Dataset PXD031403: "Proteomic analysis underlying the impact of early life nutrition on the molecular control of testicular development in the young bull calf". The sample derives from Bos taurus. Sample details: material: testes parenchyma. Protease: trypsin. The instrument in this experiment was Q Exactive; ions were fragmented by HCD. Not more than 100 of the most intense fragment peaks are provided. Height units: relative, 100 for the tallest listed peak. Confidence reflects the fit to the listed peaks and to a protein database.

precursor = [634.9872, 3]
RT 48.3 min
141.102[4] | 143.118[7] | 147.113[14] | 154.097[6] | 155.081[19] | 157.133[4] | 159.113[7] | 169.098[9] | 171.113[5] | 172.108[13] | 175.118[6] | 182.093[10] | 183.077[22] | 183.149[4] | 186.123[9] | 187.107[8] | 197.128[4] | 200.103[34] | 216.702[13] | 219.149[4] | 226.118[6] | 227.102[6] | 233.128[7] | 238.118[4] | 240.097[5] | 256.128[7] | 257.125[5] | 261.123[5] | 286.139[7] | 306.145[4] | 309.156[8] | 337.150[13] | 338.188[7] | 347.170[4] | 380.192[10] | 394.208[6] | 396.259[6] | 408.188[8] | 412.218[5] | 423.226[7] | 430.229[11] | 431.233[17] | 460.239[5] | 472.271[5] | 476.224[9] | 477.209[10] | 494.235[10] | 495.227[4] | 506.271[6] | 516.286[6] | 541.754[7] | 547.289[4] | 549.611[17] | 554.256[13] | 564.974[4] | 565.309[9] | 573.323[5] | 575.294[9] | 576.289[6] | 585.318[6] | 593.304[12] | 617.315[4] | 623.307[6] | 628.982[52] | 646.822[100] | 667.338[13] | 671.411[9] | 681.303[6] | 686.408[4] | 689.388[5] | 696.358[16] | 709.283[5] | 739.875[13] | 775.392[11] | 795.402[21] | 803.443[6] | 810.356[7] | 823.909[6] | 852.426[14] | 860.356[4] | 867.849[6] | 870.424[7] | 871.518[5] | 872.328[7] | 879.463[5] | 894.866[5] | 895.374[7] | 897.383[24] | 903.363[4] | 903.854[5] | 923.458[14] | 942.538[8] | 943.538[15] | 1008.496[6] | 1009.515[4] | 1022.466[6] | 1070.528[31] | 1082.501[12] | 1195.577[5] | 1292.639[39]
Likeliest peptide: QAGPASVPLK[Carbamidomethyl]SEEEFEK
Reliability: probable
Formula: C83H131N21O30 | Calculated monoisotopic mass: 1901.9371 Da | Precursor mass error: +1.4 ppm | Share of listed intensity explained: 57% | Cleavages seen: 13 of 16 | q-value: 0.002 | Order not shown by the fragments: Q1-A2, F15-E16
Explained peaks: 646.822: y10^2 | 628.982: precursor-18^3 | 1292.639: y10 | 200.103: b2 | 897.383: y7 | 183.077: b2-17 | 155.081: int GP | 549.611: y14^3 | 696.358: y11^2 | 852.426: y15^2 | 147.113: y1 | 172.108: a2 | 667.338: b13-18^2 | 337.150: b4-17 | 739.875: y12^2 | 1082.501: y8 | 593.304: b7-18 | 775.392: y13^2 | 182.093: b2-18 | 494.235: b6-18 | 169.098: int PA | 187.107: int SV | 408.188: b5-17 | 256.128: int PAS | 423.226: y3 | 810.356: y6 | 159.113: int SV-28 | 541.754: y8^2 | 803.443: b9-18 | 823.909: y14^2 | 226.118: int AGP | 396.259: int PLK[Carbamidomethyl] | 681.303: y5 | 1195.577: y9 | 240.097: b3-17 | 257.125: b3 | 141.102: int PA-28 | 238.118: int PAS-18 | 495.227: b6-17 | 197.128: int VP